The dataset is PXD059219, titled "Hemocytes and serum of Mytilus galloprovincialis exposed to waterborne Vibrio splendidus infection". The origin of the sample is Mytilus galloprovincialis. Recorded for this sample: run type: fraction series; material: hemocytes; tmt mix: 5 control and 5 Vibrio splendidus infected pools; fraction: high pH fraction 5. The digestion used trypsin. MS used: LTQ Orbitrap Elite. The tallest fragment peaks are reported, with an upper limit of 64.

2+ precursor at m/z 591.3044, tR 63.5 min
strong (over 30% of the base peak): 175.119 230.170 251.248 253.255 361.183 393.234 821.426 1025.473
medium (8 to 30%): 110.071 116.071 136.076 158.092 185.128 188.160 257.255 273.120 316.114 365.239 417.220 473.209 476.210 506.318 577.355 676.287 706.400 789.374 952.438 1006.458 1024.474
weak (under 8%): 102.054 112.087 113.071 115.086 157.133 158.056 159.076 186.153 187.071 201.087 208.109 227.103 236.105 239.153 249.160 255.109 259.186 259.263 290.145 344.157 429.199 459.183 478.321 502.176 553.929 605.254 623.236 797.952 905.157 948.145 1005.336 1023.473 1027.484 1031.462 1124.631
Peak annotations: 175.12 [y1], 290.15 [y2], 361.18 [y3], 476.21 [y4], 605.25 [y5], 676.29 [y6], 789.37 [y7], 393.23 [b1], 506.32 [b2], 577.36 [b3], 706.40 [b4], 821.43 [b5], 158.09 [y1-NH3], 273.12 [y2-NH3], 344.16 [y3-NH3], 459.18 [y4-NH3], 365.24 [a1], 478.32 [a2], 157.13 [int. IA-CO], 159.08 [int. DA-CO], 185.13 [int. IA], 187.07 [int. DA], 201.09 [int. AE], 316.11 [int. AED], 429.20 [int. IAED], 102.05 [imm. E], 112.09 [imm. R-NH3], 136.08 [imm. Y], 230.17 [whole tag]
Proposed peptide: [+229.1629]-YIAEDADR (99%)
Modifications: a TMT 6/10/11-plex tag on the N-terminus
Calculated monoisotopic mass: 1180.5927 Da
Intensity explained: 60%
Bonds covered: 7 of 7
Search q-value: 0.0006
Neutral mass: 1180.594 Da
Order not shown by the fragments: none